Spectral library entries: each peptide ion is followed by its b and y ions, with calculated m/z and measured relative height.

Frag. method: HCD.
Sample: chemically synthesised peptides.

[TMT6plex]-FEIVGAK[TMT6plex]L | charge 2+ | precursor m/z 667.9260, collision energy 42
132.102 3 y1
377.239 27 b1
489.360 25 y2
506.281 100 b2
560.397 11 y3
617.418 40 y4
619.365 47 b3
716.487 32 y5
718.434 23 b4
775.455 17 b5
829.571 7 y6
846.492 14 b6
958.613 10 y7

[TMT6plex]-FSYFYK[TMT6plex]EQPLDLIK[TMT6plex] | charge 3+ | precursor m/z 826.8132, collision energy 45
376.276 100 y1
377.239 50 b1
464.271 66 b2
489.360 41 y2
602.444 53 y3
627.334 67 b3
647.865 15 b6 2+
712.387 23 b7 2+
717.471 21 y4
771.487 3 y9 2+
774.402 63 b4
776.416 17 b8 2+
824.942 2 b9 2+
830.555 8 y5
881.484 3 b10 2+
927.608 31 y6
937.466 31 b5
938.998 12 b11 2+
1051.601 1 y13 2+
1055.666 2 y7
1184.709 4 y8
1294.724 4 b6
1423.766 4 b7
1551.825 2 b8

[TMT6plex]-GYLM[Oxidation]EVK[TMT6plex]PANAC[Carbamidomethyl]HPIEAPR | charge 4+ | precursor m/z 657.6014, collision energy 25
341.698 36 y6 2+
343.209 8 y3
410.227 12 y7 2+
472.251 8 y4
585.336 8 y5
596.996 8 y14 3+
640.010 24 y15 3+
648.375 36 b7 2+
649.339 76 b13 3+
666.828 8 y12 2+
682.388 100 y6
710.374 4 b4
732.420 8 b9 2+
762.399 16 b16 3+
786.078 8 b17 3+
789.442 8 b10 2+
819.447 8 y7
824.960 8 b11 2+
839.417 4 b5
845.456 4 y13 2+
904.976 48 b12 2+
959.512 4 y15 2+
973.505 28 b13 2+

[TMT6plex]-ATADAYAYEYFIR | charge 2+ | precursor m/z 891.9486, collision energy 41
175.119 86 y1
288.203 14 y2
301.207 59 b1
402.255 32 b2
435.271 10 y3
473.292 12 b3
588.319 100 b4
598.335 47 y4
659.356 77 b5
727.377 5 y5
822.419 53 b6
890.441 6 y6
893.457 57 b7
961.478 7 y7
1056.520 12 b8
1124.541 4 y8
1185.562 11 b9
1195.578 32 y9
1310.605 5 y10
1482.690 4 y12